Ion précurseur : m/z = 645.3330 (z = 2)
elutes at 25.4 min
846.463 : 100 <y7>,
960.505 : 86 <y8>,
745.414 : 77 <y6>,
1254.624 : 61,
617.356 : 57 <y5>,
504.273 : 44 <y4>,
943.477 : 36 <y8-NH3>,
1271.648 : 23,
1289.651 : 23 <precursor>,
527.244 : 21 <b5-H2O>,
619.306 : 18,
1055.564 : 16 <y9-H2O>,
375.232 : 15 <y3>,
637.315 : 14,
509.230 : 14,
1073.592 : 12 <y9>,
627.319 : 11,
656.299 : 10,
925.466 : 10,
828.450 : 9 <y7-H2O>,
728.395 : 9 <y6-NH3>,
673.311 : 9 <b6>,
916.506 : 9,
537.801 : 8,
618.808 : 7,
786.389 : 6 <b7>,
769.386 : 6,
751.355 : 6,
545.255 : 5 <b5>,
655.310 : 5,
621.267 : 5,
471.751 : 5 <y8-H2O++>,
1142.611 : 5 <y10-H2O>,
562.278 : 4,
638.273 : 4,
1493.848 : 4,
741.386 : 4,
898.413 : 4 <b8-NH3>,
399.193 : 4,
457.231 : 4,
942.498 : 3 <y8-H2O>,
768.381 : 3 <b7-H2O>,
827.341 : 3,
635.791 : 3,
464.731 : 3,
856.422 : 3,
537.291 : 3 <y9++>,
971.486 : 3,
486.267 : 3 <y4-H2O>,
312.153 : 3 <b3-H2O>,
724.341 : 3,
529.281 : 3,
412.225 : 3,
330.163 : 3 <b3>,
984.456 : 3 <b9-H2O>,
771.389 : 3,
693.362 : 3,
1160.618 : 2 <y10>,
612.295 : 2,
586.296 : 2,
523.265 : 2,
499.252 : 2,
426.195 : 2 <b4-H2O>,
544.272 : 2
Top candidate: ESLNTQLESLR - 99%
Mods: none; Molecular formula: C53H92N16O21; Calculated monoisotopic mass: 1288.6623 Da; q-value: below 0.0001; Order not shown by the fragments: S9-R11

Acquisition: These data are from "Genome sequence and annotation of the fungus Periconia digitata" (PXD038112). Organism: Periconia digitata. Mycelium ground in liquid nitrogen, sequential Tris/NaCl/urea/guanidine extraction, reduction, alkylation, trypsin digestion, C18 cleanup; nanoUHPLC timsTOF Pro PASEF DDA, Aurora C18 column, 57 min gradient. The sample: strain: Y3 (CNCM I-4278); material: mycelium. Digested with trypsin. Note that the instrument was timsTOF Pro.